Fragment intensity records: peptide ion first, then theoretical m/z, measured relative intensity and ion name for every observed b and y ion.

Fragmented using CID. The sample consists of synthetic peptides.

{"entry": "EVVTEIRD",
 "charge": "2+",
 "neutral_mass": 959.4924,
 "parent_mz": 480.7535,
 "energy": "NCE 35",
 "mz": [229.12, 290.15, 317.16, 328.19, 366.70, 403.23, 414.23, 416.23, 429.23, 532.27, 558.28, 633.32, 671.36, 732.39, 827.46],
 "rel": [22, 70, 12, 10, 43, 73, 16, 3, 7, 61, 7, 100, 2, 43, 2],
 "ion": ["b2", "y2", "y5++", "b3", "y6++", "y3", "b7++", "y7++", "b4", "y4", "b5", "y5", "b6", "y6", "b7"]}

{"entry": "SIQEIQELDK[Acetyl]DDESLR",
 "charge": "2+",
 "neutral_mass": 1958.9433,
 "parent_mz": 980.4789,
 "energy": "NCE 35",
 "mz": [288.20, 329.18, 375.24, 458.22, 504.28, 571.31, 613.82, 619.30, 671.33, 695.33, 699.37, 728.84, 734.33, 793.37, 816.39, 828.41, 880.42, 904.44, 941.49, 1019.46, 1056.52, 1132.55, 1226.63, 1261.59, 1341.65, 1389.65, 1456.68, 1502.73, 1585.72, 1631.78, 1672.75, 1785.84],
 "rel": [2, 4, 14, 17, 12, 22, 2, 22, 1, 1, 8, 1, 51, 3, 2, 25, 37, 45, 35, 100, 17, 51, 26, 59, 13, 65, 10, 16, 21, 11, 4, 12],
 "ion": ["y2", "b3", "y3", "b4", "y4", "b5", "b10++", "y5", "b11++", "y11++", "b6", "b12++", "y6", "b13++", "y13++", "b7", "y14++", "y7", "b8", "y8", "b9", "y9", "b10", "y10", "b11", "y11", "b12", "y12", "b13", "y13", "b14", "b15"]}

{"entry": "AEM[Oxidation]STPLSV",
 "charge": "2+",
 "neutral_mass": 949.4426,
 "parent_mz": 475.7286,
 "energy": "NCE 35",
 "mz": [201.09, 205.12, 318.20, 348.12, 415.26, 435.15, 516.30, 536.20, 603.33, 746.34, 750.37, 833.37],
 "rel": [2, 24, 2, 4, 100, 8, 6, 83, 4, 42, 2, 41],
 "ion": ["b2", "y2", "y3", "b3", "y4", "b4", "y5", "b5", "y6", "b7", "y7", "b8"]}

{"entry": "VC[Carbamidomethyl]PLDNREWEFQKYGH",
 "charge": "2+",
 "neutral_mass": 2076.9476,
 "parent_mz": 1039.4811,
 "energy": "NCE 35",
 "mz": [376.16, 470.24, 504.26, 585.27, 612.28, 632.32, 650.29, 690.33, 723.83, 747.35, 779.38, 787.86, 804.86, 851.90, 855.41, 908.43, 909.93, 933.44, 961.95, 984.46, 989.95, 1094.51, 1170.54, 1223.55, 1299.58, 1379.65, 1446.65, 1493.69, 1574.71, 1608.72, 1702.80, 1818.86, 1865.86, 1922.89],
 "rel": [12, 1, 14, 8, 1, 6, 2, 2, 1, 46, 23, 10, 6, 8, 7, 9, 100, 69, 55, 15, 11, 9, 18, 3, 38, 3, 18, 29, 24, 3, 20, 6, 5, 2],
 "ion": ["y3", "b4", "y4", "b5", "y9++", "y5", "b10++", "y10++", "b11++", "y11++", "y6", "b12++", "y12++", "b13++", "b7", "y7", "y14++", "b14++", "b15++", "b8", "y15++", "y8", "b9", "y9", "b10", "y10", "b11", "y11", "b12", "y12", "b13", "y14", "b14", "b15"]}

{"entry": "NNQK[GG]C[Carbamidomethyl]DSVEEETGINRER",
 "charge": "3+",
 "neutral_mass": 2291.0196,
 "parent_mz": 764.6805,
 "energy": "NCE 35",
 "mz": [229.09, 357.15, 372.71, 423.23, 487.75, 552.28, 599.29, 616.80, 659.77, 666.33, 687.39, 709.85, 724.29, 744.41, 767.36, 847.38, 859.87, 874.35, 968.44, 1032.47, 1059.46, 1060.45],
 "rel": [4, 5, 4, 12, 9, 16, 9, 18, 4, 9, 4, 100, 11, 5, 5, 95, 2, 5, 61, 39, 7, 4],
 "ion": ["b2", "b3", "y6++", "y7++", "y8++", "y9++", "b4", "y10++", "b10++", "y11++", "y5", "y12++", "b11++", "y6", "y13++", "y14++", "b14++", "b6", "y15++", "y16++", "b17++", "b8"]}